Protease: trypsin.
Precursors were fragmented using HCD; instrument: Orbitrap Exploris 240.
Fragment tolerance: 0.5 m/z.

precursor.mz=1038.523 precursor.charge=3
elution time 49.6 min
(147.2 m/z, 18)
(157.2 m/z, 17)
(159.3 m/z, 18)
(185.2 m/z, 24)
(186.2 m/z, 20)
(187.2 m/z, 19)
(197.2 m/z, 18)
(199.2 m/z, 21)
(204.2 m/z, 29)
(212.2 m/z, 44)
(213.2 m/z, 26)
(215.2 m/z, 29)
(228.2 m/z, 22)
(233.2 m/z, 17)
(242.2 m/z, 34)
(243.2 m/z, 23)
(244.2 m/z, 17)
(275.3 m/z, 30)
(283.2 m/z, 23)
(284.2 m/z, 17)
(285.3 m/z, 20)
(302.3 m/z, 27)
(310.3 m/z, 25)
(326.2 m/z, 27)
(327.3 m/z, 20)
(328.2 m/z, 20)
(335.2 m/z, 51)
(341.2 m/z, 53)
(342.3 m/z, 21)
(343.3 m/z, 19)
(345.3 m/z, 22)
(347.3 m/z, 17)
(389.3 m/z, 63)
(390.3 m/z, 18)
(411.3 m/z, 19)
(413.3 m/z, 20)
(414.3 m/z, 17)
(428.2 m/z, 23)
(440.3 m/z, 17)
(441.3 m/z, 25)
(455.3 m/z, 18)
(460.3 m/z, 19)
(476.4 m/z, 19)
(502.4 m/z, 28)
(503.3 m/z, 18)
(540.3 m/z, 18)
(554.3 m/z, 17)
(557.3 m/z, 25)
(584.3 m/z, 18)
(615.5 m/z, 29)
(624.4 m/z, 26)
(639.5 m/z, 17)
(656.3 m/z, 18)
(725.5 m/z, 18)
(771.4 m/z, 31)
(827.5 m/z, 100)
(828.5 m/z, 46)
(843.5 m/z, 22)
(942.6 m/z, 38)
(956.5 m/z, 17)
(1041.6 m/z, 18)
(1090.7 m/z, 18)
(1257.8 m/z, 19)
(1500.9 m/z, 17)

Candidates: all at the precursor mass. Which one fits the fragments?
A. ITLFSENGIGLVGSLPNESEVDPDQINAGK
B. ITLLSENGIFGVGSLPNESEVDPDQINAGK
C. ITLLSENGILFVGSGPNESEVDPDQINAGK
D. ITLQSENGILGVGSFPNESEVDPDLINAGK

The answer is D, ITLQSENGILGVGSFPNESEVDPDLINAGK. For the b and y ions, the match counts are 9 for A, 11 for B, 12 for C and 16 for D.

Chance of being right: 99%
Fragment assignments:
y1 +K 147.2
y2 +G 204.2
y3 +A 275.3
y4 +N 389.3
y5 +I 502.4
y6 +L 615.5
y8 +PD 827.5
y9 +D 942.6
y10 +V 1041.6
y12 +SE 1257.8
b2 +IT 215.2
b8 843.5
b9 +I 956.5
b2-H2O 197.2
b3-H2O 310.3
y29^2 or y14 1500.9
y4 13C 390.3
y8 13C 828.5